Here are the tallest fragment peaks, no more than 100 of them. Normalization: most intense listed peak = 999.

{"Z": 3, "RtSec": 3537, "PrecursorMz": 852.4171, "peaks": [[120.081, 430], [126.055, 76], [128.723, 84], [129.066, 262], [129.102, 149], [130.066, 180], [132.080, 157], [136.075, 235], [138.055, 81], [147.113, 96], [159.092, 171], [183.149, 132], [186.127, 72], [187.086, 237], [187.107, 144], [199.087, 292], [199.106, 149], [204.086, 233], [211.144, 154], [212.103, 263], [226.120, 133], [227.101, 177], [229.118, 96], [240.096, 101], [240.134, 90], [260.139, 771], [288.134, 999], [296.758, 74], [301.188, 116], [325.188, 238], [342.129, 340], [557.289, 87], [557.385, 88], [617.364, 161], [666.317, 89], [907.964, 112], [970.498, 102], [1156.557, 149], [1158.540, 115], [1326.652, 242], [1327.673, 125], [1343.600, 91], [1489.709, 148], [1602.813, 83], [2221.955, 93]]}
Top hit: TWLPEDPNLYGLGEHTDSLRLE (0.90)
Modified residues: none
Chemical formula: C114H171N29O38
Calculated mass: 2554.2340 Da
Explained intensity: 43%
Bonds covered: 7 of 21
Measured neutral mass: 2554.229 Da
Peptide ends: one end was not made by the enzyme
Order not fixed by the main ion series: T1-W2, L3-N8, G11-L12, G13-E14, H15-D17, S18-E22
Fragment annotation: 617.364 [y5]; 970.498 [y8]; 1156.557 [y10]; 1326.652 [y12]; 1489.709 [y13]; 1602.813 [y14]; 288.134 [b2]; 260.139 [a2]; 325.188 [int PNL]; 342.129 [int PED]; 136.075 [imm(Y)]; 159.092 [imm(W)]

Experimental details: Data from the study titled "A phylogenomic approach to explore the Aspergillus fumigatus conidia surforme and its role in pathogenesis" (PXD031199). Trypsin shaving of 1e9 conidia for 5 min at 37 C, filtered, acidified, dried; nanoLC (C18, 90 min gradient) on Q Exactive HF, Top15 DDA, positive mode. Sample details: material: conidial surface peptides (trypsin shaving); medium: potato dextrose agar. Proteins were subjected to digestion with trypsin. Note that the instrument was Q Exactive HF.